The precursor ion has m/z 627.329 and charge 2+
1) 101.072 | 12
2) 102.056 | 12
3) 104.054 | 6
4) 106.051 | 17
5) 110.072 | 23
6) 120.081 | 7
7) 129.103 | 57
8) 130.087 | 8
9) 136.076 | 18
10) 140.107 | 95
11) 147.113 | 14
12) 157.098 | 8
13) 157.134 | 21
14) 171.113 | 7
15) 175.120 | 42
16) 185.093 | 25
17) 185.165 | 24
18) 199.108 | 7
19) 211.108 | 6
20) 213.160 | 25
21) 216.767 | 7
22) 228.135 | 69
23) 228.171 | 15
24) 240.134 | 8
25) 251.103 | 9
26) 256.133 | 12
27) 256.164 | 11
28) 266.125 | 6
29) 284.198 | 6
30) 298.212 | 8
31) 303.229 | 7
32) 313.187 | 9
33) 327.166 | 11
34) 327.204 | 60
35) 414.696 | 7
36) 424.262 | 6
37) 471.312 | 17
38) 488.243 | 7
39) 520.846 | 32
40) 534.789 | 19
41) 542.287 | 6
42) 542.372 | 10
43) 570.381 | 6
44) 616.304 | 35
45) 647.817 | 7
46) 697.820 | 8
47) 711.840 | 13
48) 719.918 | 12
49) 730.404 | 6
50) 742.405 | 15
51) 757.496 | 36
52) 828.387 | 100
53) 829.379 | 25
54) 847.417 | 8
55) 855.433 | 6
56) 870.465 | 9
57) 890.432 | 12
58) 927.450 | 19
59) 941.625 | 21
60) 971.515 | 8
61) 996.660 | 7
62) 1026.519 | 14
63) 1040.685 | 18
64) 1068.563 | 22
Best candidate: INVVPDQPSER 0.99
Chemical formula: C53H88N16O19 | Calculated monoisotopic mass: 1252.6412 Da | Explained intensity: 33% | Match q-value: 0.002 | From protein: UPF0415 protein C7orf25 (C7orf25, Q9BPX7) | Residues whose order the peaks leave open: I1-N2, P5-D6, P8-E10
Identified fragments: 101.072 (imm Q), 102.056 (imm E), 175.120 (y1), 211.108 (b2-NH3), 228.135 (b2), 313.187 (int. NVV), 327.204 (b3), 414.696 (y7++), 488.243 (y4), 616.304 (y5), 828.387 (y7), 927.450 (y8), 1026.519 (y9)

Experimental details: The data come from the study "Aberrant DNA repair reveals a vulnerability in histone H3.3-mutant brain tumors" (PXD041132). The sample was taken from Homo sapiens. Digested with trypsin. MS2 spectra: HCD, acquired on Q Exactive HF.